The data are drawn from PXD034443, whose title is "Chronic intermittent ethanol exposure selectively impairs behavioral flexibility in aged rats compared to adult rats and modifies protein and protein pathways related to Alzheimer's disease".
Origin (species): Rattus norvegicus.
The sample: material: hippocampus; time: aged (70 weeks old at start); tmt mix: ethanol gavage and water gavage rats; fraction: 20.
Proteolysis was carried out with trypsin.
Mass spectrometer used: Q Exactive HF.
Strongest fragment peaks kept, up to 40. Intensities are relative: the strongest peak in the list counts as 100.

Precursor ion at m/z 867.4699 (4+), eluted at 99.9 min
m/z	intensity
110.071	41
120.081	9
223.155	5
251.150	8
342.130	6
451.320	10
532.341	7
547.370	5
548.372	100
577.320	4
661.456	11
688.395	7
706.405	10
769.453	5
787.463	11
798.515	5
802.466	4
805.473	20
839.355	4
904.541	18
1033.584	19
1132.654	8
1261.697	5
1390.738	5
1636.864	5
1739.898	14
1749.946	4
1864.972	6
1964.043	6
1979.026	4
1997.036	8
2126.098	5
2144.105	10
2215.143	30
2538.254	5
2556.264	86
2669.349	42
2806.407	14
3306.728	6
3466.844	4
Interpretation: [TMTpro]-AAGTTVVEVEEIVDIGSFAPEDIHIPK[TMTpro] + a sodium ion in place of a proton (+21.982 Da) (site open) (good, 90%)
Protein: Succinyl-CoA:3-ketoacid coenzyme A transferase 1, mitochondrial (Oxct1, B2GV06) | Observed mass: 3465.850 Da
Fragment annotation:
110.071 immonium H
120.081 immonium F
223.155 internal IH-CO
251.150 internal IH
342.130 internal PED
451.320 y1
548.372 y2
661.456 y3
688.395 b5-H2O
706.405 b5
787.463 b6-H2O
798.515 y4
805.473 b6
904.541 b7
1033.584 b8
1132.654 b9
1261.697 b10
1390.738 b11
1739.898 b14
1864.972 y14
1964.043 y15
1979.026 b17-H2O
1997.036 b17
2126.098 b18-H2O
2144.105 b18
2215.143 b19
2538.254 b22-H2O
2556.264 b22
2669.349 b23
2806.407 b24
3466.844 precursor